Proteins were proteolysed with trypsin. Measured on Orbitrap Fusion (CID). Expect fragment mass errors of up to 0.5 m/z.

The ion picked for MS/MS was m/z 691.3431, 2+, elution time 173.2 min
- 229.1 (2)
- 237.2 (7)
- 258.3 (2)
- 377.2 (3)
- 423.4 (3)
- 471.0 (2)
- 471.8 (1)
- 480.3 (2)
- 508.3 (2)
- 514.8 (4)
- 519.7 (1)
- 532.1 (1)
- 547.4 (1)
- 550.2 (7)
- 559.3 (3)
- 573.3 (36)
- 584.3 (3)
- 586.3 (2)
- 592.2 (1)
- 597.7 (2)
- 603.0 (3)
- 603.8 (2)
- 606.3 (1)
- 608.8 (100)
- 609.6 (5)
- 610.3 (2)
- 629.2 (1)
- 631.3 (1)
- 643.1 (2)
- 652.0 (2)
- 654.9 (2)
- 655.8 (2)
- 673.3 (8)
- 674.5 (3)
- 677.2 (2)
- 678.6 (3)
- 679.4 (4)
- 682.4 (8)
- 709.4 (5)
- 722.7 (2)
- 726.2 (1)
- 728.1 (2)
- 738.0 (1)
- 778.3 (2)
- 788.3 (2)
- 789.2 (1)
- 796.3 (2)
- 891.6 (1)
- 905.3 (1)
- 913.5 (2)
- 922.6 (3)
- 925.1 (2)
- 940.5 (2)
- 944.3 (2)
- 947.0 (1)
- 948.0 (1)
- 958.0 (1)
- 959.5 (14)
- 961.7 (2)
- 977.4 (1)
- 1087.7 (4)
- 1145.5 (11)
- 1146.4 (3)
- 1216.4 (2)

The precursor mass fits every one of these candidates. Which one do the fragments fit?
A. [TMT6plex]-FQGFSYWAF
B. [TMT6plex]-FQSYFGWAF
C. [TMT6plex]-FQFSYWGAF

The answer is A.

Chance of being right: 0.99
Peak labels:
959.5: b_6
1145.5: b_7
682.4: precursor-H2O²⁺
673.3: y_5
237.2: y_2
709.4: b_4
423.4: y_3
377.2: b_1
1146.4: b_7 M+1
674.5: y_5 M+1
586.3: y_4